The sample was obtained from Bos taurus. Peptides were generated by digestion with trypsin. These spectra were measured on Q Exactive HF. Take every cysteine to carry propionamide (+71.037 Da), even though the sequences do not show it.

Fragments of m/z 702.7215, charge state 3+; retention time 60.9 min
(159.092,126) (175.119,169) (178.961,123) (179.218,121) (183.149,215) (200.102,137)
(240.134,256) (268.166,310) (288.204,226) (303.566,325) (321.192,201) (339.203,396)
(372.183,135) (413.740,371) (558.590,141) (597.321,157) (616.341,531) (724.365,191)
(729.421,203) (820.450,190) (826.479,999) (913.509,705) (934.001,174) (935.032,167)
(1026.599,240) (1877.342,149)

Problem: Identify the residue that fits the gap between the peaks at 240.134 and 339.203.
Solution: Gap of 99.069 observed, consistent with residue mass 99.068 for valine (V).

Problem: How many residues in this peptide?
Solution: Number of residues: 18.

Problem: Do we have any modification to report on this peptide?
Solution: Yes, this peptide has cyclisation to pyroglutamate on the N-terminus.

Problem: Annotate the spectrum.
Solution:
175.119	y1 +R
288.204	y2 +L
616.341	y5 +AQE
729.421	y6 +L
826.479	y7 +P
413.740	y7^2
913.509	y8 +S
1026.599	y9 +L
820.450	y14^2
240.134	b2 +(pyro)-QK
339.203	b3 +V
597.321	b10^2
321.192	b3-H2O
200.102	int AQ

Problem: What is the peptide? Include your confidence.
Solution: (pyro)-QKVQELQDKLSPLAQELR, probability 99%

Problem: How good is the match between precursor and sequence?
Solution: The mass error is -2.6 ppm, as the calculated m/z is 702.7233.

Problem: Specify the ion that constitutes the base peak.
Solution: The peak at m/z 826.479 belongs to y7, i.e. the last 7 residues (PLAQELR), charge 1+.

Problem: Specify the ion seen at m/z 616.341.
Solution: m/z 616.341 is due to y5, that is, the last 5 residues (AQELR), charge 1+.